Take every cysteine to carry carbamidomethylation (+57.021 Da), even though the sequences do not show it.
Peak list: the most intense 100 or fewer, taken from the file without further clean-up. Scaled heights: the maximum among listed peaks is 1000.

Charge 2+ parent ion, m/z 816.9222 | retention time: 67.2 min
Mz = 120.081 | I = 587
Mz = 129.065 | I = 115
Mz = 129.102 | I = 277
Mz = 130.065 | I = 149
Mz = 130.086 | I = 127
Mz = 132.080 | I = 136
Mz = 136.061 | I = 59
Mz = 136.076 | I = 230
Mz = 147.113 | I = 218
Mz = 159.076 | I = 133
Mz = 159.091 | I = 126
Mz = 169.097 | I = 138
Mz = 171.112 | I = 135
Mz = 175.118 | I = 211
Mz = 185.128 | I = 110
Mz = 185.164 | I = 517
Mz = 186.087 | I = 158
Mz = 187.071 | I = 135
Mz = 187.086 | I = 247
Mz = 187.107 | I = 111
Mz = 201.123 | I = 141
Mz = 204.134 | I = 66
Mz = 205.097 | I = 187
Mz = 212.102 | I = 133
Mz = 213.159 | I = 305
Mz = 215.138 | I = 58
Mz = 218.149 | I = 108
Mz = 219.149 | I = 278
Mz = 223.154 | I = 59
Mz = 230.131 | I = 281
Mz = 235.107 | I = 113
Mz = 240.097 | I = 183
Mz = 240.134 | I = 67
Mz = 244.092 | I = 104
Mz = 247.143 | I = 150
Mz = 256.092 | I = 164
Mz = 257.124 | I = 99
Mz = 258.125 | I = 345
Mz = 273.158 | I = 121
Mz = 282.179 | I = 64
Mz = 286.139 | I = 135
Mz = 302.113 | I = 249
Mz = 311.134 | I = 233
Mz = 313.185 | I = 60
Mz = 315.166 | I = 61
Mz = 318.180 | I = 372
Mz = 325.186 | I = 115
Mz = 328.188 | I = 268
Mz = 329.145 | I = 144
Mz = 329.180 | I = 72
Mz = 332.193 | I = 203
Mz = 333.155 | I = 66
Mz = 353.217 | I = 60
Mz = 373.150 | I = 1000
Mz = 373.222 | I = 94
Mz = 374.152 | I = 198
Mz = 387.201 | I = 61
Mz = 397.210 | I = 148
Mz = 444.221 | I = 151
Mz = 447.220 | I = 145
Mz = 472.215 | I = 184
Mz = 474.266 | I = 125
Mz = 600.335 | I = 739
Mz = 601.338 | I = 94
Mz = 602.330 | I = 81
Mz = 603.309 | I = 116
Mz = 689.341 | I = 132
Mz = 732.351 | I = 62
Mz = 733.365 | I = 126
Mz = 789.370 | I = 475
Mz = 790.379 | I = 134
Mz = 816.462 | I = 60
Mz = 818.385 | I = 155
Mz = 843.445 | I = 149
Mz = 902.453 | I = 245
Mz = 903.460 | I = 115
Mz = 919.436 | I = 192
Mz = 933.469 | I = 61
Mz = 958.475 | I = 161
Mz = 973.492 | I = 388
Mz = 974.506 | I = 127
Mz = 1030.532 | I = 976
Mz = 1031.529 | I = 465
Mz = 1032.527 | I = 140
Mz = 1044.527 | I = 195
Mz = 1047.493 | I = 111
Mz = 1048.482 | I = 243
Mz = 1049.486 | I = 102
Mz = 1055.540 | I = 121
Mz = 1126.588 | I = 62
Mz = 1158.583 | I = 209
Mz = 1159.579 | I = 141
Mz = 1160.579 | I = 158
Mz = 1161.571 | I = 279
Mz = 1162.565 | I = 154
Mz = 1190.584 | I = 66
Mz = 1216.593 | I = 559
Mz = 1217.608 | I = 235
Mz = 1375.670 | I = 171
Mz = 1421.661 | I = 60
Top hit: FGLVGEPTVMAGTPTR
P(correct): 0.99
Formula: C72H117N19O22S; Theoretical neutral mass: 1631.8341 Da; Error: -2.6 ppm; Backbone bonds with an ion: 10 of 15; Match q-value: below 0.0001; Stretches of unproven order: F1-G2, T8-V9, A11-T13, P14-T15
Ions assigned:
- 120.08: immonium F
- 175.12: y1
- 187.09: b2-18
- 205.10: b2
- 286.14: internal VGE
- 318.18: b3
- 373.22: y3
- 474.27: b5
- 602.33: y6
- 603.31: b6
- 733.37: y7
- 933.47: y9
- 1030.53: y10
- 1031.53: y10 13C
- 1032.53: y10 13C2
- 1216.59: y12

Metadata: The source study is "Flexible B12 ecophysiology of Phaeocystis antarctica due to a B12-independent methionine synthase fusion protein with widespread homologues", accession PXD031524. Sample species: Phaeocystis antarctica. Protein cleavage by trypsin. These spectra were measured on Q Exactive.